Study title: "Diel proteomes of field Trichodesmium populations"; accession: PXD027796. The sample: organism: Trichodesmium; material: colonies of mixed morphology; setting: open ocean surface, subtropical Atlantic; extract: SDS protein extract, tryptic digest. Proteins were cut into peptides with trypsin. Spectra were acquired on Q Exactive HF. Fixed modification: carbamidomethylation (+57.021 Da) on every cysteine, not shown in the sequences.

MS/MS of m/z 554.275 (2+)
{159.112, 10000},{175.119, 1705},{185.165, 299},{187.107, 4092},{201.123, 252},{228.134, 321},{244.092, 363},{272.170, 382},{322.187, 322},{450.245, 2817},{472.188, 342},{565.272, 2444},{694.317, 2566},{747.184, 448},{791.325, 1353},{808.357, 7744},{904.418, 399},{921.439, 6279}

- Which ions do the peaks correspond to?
  y1 +R = 175.12 | y2 +F = 322.19 | y3 +Q = 450.25 | y4 +D = 565.27 | y5 +E = 694.32 | y6 +N = 808.36 | y7 +I = 921.44 | b2 +SV = 187.11 | y6-17 = 791.33 | y7-17 = 904.42 | a2 = 159.11 | internal IN = 228.13 | internal NE = 244.09

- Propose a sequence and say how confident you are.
  SVINEDQFR
Confidence in the match: 0.99

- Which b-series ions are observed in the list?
  b2.

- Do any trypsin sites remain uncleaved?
  None.

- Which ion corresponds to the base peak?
  m/z: 159.112 | Ion: a2 | Description: the first 2 residues (SV), charge 1+, minus CO

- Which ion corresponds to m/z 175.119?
  m/z 175.119 = y1; the last residue (R), charge 1+.